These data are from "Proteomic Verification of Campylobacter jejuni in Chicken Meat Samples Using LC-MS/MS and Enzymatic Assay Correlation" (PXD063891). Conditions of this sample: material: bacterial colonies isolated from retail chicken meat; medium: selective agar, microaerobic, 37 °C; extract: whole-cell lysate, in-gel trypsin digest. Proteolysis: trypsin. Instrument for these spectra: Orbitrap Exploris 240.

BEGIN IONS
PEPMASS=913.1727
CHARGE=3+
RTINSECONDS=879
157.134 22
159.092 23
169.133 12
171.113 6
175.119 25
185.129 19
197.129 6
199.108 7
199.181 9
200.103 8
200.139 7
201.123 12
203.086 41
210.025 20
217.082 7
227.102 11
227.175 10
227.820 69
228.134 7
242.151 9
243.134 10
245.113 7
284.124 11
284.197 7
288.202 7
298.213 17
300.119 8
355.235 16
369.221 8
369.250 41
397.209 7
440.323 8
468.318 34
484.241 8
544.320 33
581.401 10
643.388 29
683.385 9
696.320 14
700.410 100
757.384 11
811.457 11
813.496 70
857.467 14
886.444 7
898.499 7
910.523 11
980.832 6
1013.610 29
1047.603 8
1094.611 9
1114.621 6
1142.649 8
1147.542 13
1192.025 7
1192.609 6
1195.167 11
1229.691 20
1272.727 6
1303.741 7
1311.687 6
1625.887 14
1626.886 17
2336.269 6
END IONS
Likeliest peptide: AIIAVLDDVTTPEGLSETVLGVGQALR [confident]
Modified residues: none
Precursor mass error: +2.0 ppm
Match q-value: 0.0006
Peak annotations: 700.410 -> y7; 813.496 -> y8; 369.250 -> b4; 468.318 -> b5; 544.320 -> y5; 643.388 -> y6; 1013.610 -> y10; 175.119 -> y1; 157.134 -> a2; 1229.691 -> y12; 185.129 -> b2; 1626.886 -> y16 iso1; 298.213 -> b3; 1625.887 -> y16; 201.123 -> int(VT); 284.124 -> int(PEG); 910.523 -> b9; 811.457 -> b8; 227.102 -> int(PE); 227.175 -> int(II); 581.401 -> b6; 199.181 -> int(II-CO); 683.385 -> y7-NH3; 1094.611 -> b11-H2O; 440.323 -> a5; 1142.649 -> y11; 200.103 -> int(QA); 484.241 -> int(PEGLS); 284.197 -> int(IAV); 199.108 -> int(TP); 397.209 -> int(PEGL); 217.082 -> int(SE); 288.202 -> y2; 171.113 -> int(AV)